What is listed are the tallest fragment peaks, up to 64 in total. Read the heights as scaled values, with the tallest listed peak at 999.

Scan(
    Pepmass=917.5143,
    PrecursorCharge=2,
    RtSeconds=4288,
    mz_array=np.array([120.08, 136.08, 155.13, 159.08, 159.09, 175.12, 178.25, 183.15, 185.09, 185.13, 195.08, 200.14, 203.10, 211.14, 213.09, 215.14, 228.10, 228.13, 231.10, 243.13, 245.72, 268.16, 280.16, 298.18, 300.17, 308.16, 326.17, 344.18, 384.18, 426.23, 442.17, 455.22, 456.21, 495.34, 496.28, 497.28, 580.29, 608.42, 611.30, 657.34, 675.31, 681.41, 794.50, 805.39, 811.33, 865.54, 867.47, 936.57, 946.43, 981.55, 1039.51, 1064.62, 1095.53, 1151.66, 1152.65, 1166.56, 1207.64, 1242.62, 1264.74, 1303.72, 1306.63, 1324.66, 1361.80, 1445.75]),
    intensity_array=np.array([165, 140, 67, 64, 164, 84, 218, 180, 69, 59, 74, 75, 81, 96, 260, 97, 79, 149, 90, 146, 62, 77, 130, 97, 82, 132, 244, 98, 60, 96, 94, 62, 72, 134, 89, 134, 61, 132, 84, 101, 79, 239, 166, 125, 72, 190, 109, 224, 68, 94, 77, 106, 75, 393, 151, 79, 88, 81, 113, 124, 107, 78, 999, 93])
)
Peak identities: 1361.80 -> y12+ | 1151.66 -> y10+ | 213.09 -> b2-H2O+ | 326.17 -> b3-H2O+ | 681.41 -> y12++ | 936.57 -> y8+ | 865.54 -> y7+ | 183.15 -> int PL-CO | 794.50 -> y6+ | 159.09 -> Imm-W | 228.13 -> int QV | 243.13 -> int LE | 497.28 -> int PLSQA | 495.34 -> y4+ | 608.42 -> y5+ | 280.16 -> int PLS-H2O | 1264.74 -> y11+ | 1064.62 -> y9+ | 344.18 -> b3+ | 215.14 -> int TL | 298.18 -> int PLS | 426.23 -> int PLSQ | 211.14 -> int PL | 231.10 -> b2+ | 300.17 -> int WL | 203.10 -> a2+ | 200.14 -> int QV-CO | 155.13 -> y1+ | 455.22 -> b4-H2O+
Peptide call: ETLEPLSQAAWLLQVK[+8.0142]
Confidence: 0.99
Modifications: a heavy SILAC label on K16; Intensity explained: 61%; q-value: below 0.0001; Protein match: Unconventional myosin-Vc (MYO5C, Q9NQX4); Protein's organism: Homo sapiens; Measured neutral mass: 1833.014 Da; Residues the ladder does not order: E1-T2, L13-V15

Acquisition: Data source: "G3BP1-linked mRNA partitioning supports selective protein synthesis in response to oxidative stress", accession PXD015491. Derived from Homo sapiens. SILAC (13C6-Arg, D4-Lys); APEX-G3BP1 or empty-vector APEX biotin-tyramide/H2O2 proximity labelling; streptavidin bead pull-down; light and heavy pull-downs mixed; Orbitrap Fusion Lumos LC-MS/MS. Experimental condition: strain: PC-3; material: cells; extract: streptavidin pull-down of APEX-biotinylated proteins; silac mix: light empty-vector APEX control and heavy APEX-G3BP1. Protein digestion was performed with trypsin. Instrument: Orbitrap Fusion Lumos, HCD.